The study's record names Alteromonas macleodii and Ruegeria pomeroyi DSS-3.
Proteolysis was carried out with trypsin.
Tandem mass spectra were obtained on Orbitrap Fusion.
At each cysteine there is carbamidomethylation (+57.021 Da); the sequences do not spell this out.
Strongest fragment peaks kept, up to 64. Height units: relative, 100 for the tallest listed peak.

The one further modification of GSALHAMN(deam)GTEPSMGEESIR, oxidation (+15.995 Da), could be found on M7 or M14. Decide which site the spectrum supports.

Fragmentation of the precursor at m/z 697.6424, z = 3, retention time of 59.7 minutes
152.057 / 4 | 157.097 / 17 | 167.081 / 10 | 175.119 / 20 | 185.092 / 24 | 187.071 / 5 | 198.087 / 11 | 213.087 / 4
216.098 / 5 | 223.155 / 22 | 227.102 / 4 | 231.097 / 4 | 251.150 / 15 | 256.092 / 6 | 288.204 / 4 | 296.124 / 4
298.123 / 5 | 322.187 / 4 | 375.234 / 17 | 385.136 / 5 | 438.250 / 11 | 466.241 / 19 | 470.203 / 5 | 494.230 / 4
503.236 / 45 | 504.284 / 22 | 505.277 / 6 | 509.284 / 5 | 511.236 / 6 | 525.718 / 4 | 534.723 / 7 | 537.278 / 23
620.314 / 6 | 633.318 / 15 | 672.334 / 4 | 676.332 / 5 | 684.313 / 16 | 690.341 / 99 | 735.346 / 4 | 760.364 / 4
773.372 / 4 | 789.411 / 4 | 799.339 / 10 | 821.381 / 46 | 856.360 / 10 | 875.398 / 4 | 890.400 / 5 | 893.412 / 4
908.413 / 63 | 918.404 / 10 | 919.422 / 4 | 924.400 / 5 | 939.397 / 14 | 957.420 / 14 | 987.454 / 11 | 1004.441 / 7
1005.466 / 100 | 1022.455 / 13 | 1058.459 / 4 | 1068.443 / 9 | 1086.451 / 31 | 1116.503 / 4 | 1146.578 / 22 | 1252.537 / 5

Site assignment: M7 (GSALHAM(ox)N(deam)GTEPSMGEESIR). Compatible with y7 at 821.381, y8 at 908.413 and y9 at 1005.466: M7. Not compatible: M14.

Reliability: near certain
Fragment annotation:
157.097,int. PS-CO
167.081,int. PS-H2O
175.119,y1
185.092,int. PS
187.071,int. GE
198.087,b3-H2O
213.087,int. TE-H2O
216.098,b3
223.155,int. LH-CO
227.102,int. EP
231.097,int. TE
251.150,int. LH
288.204,y2
322.187,int. ALH
375.234,y3
466.241,b5
470.203,b10-H2O^2
494.230,y9-H2O^2
503.236,y9^2
509.284,a6
534.723,b11-H2O^2
537.278,b6
620.314,b7-CH4SO
633.318,y5
672.334,y6-H2O
684.313,b7
690.341,y6
735.346,b8-CH4SO
799.339,b8
821.381,y7
856.360,b9
890.400,y8-H2O
893.412,b10-CH4SO
908.413,y8
939.397,b10-H2O
987.454,y9-H2O
1005.466,y9
1022.455,b11-CH4SO
1058.459,a11
1068.443,b11-H2O
1086.451,b11
1116.503,y10-H2O